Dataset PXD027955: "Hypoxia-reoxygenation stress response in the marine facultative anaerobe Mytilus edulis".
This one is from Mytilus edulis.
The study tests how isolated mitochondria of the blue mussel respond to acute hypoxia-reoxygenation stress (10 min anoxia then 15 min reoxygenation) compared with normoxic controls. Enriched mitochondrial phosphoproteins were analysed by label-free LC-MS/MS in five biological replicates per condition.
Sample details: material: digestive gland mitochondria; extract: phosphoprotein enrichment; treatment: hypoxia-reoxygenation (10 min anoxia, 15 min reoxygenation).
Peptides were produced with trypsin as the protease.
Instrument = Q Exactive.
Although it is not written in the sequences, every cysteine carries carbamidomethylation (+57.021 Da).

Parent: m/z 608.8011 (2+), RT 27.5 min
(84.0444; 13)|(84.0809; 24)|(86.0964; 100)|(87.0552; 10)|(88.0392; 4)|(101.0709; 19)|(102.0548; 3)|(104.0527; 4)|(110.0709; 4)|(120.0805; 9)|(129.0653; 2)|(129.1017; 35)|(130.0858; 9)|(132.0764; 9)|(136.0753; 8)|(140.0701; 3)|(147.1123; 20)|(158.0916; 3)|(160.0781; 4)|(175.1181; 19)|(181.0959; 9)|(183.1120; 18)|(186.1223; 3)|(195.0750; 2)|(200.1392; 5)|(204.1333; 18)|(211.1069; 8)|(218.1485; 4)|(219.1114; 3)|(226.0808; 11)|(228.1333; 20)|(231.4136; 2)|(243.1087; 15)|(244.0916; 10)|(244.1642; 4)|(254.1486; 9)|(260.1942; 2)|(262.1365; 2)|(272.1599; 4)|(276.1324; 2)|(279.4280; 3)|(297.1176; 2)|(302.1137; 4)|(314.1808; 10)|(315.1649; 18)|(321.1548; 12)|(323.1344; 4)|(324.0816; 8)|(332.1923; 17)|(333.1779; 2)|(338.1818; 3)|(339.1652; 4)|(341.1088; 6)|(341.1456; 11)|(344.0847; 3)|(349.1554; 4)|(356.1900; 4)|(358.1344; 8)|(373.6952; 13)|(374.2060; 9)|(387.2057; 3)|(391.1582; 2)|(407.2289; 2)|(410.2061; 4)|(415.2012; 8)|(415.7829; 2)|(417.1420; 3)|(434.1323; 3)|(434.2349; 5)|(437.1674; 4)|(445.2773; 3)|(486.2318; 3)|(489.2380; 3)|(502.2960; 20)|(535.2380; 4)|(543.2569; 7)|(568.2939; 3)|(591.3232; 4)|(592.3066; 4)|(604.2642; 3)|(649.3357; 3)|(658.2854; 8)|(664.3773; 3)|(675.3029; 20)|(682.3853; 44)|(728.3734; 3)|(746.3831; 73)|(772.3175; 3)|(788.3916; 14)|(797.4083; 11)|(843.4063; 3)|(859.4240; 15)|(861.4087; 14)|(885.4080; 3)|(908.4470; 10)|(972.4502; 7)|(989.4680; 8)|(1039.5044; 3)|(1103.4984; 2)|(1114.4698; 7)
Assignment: INQDPM(+15.99)GIQGK
Conf.: firm, 99%
PTMs: oxidation on M6
Chemical formula: C50H85N15O18S
Calculated monoisotopic mass: 1215.5918 Da
Precursor mass error: -3.4 ppm
Bonds covered: 9 of 10
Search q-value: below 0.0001
From protein: Alpha-galactosidase (MEDL_47623, A0A8S3TMT7)
Organism: Mytilus edulis
Neutral mass: 1215.588 Da
Order not shown by the fragments: I1-N2
Peak labels:
- 86.0964: imm. L/I
- 746.3831: y7
- 682.3853: y7-CH4SO
- 129.1017: y1-H2O
- 84.0809: imm. K-NH3
- 147.1123: y1
- 502.2960: y5
- 228.1333: b2
- 101.0709: imm. Q
- 204.1333: y2
- 315.1649: y3-NH3
- 332.1923: y3
- 243.1087: internal NQ
- 861.4087: y8
- 84.0444: imm. Q-NH3
- 373.6952: y7^2+
- 797.4083: y8-CH4SO
- 341.1456: internal QDP
- 314.1808: y3-H2O
- 244.0916: internal QD
- 87.0552: imm. N
- 130.0858: y1-NH3
- 211.1069: b2-NH3
- 415.2012: internal PM(+15.99)GI
- 358.1344: internal NQD
- 989.4680: y9
- 972.4502: y9-NH3
- 543.2569: y10-H2O^2+
- 200.1392: a2
- 302.1137: internal PM(+15.99)G
- 104.0527: imm. M
- 356.1900: b3
- 88.0392: imm. D
- 339.1652: b3-NH3
- 417.1420: internal DPM(+15.99)G
- 486.2318: y9-H2O^2+
- 186.1223: y2-H2O
- 649.3357: y6
- 445.2773: y4
- 338.1818: b3-H2O
- 843.4063: y8-H2O
- 885.4080: b8